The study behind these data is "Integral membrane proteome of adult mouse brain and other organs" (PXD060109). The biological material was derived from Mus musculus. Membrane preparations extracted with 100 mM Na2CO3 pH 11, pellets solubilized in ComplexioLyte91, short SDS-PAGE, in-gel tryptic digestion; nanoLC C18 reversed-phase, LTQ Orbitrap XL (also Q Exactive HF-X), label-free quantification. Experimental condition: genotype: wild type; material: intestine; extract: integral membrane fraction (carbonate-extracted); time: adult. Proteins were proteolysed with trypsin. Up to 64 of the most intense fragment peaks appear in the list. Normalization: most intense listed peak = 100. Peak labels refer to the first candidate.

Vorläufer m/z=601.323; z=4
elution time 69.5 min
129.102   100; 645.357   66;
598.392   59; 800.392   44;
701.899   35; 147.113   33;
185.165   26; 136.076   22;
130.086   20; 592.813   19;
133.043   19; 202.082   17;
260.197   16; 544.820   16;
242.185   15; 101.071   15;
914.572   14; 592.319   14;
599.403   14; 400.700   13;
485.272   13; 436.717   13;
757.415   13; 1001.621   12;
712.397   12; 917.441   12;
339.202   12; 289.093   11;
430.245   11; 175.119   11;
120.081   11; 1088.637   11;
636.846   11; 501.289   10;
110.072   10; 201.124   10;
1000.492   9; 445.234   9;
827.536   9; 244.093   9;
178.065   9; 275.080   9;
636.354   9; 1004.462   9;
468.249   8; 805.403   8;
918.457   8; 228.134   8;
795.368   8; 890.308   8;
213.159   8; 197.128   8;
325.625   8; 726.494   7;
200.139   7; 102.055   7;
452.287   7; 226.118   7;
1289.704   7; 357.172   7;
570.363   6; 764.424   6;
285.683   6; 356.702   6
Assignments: 147.11 -> y1; 260.20 -> y2; 598.39 -> y6; 726.49 -> y7; 827.54 -> y8; 914.57 -> y9; 1088.64 -> y11; 544.82 -> y11^2; 1289.70 -> y13; 645.36 -> y13^2; 701.90 -> y14^2; 242.19 -> b2; 485.27 -> b4; 712.40 -> b6; 356.70 -> b6^2; 436.72 -> b7^2; 1000.49 -> b8; 129.10 -> y1-18; 130.09 -> y1-17; 636.35 -> y13-18^2; 636.85 -> y13-17^2; 757.42 -> y15-17^2; 468.25 -> b4-17; 200.14 -> NI-28 internal; 201.12 -> LS internal; 202.08 -> SN internal; 226.12 -> PGA internal; 228.13 -> NI internal; 244.09 -> EN internal; 275.08 -> NC[+57.0215] internal; 339.20 -> PGAL internal; 452.29 -> PGALL internal; 101.07 -> imm Q; 102.06 -> imm E; 133.04 -> imm C(cam)
Peptide: LKENINC[+57.0215]QLSNSSSTKPGALLK
Estimated confidence: very strong
Also possible: none
Theoretical neutral mass: 2401.2635 Da | Share of listed intensity explained: 64% | Bond coverage: 13 of 21 | Neutral mass: 2401.263 Da